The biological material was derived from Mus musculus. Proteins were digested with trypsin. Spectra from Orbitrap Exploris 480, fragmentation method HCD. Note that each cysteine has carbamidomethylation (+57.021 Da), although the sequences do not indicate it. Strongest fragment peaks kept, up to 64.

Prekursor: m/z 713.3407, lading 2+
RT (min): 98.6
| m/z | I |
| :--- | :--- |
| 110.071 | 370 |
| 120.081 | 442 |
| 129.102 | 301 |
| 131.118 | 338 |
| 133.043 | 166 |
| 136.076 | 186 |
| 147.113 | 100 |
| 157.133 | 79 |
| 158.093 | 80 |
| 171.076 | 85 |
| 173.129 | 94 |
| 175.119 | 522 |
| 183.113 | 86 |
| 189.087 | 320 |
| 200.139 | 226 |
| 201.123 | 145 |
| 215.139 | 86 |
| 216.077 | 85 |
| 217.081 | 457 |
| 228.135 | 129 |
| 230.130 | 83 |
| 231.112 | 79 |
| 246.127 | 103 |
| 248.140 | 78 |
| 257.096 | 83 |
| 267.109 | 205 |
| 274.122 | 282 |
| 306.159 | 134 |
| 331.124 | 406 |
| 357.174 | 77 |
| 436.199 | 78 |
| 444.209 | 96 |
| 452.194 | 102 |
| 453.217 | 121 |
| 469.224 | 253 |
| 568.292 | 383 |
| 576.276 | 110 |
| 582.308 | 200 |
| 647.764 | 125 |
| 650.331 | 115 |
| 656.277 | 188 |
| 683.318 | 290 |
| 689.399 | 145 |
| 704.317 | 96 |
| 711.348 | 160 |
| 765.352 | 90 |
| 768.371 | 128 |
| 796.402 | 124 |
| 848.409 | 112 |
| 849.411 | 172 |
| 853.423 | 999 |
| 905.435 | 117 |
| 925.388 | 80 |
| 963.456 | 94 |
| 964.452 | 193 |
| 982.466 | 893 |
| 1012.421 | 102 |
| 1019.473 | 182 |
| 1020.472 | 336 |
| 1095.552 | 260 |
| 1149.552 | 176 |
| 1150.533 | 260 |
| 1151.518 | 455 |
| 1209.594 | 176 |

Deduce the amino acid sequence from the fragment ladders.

A precursor at m/z 713.3407 with charge 2+ means a neutral mass of 1424.667 Da.

For the y series, read from the C-terminus and start from water plus a proton (19.018):
y1 175.119: +156.101 = R
y2 306.159: +131.040 = M
y3 469.224: +163.065 = Y
y4 568.292: +99.068 = V
y5 683.318: +115.026 = D
y6 796.402: +113.084 = L/I
y7 853.423: +57.021 = G
y8 982.466: +129.043 = E
y9 1095.552: +113.086 = L/I
y10 1209.594: +114.042 = N
From the end of the y ladder to the whole peptide (MH+): 216.08 = a gap (could be D + T, or E + S, in either order)

b ladder from the N-terminus, baseline proton = 1.007:
b2 217.081: +216.074 = a gap (could be D + T, or E + S, in either order)
b3 331.124: +114.043 = N
b4 444.209: +113.085 = L/I

What the steps support is <216.074>NLEGLDVYMR; they leave the rest open. Read L as L or I.

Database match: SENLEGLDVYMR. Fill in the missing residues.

The gap of 216.074 is SE, calculated 216.075.
Peptide mass: 1424.661 Da (calculated).

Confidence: fairly high, 90%
Explained peaks: 853.423 y(7), 982.466 y(8), 175.119 y(1), 217.081 b(2), 331.124 b(3), 568.292 y(4), 189.087 a(2), 683.318 y(5), 1095.552 y(9), 469.224 y(3), 200.139 int NL-28, 964.452 y(8)-18, 136.076 immonium Y, 1209.594 y(10), 306.159 y(2), 228.135 int NL, 796.402 y(6), 452.194 y(3)-17, 444.209 b(4), 158.093 y(1)-17, 357.174 int ENL
Probably co-isolated: HEPLVLFCESCDTLTCR, 3+, precursor 712.99. Ions: 267.109 b(2), 436.199 y(3), 650.331 y(5), 689.399 b(6), 765.352 y(6), 925.388 y(7), 1012.421 y(8)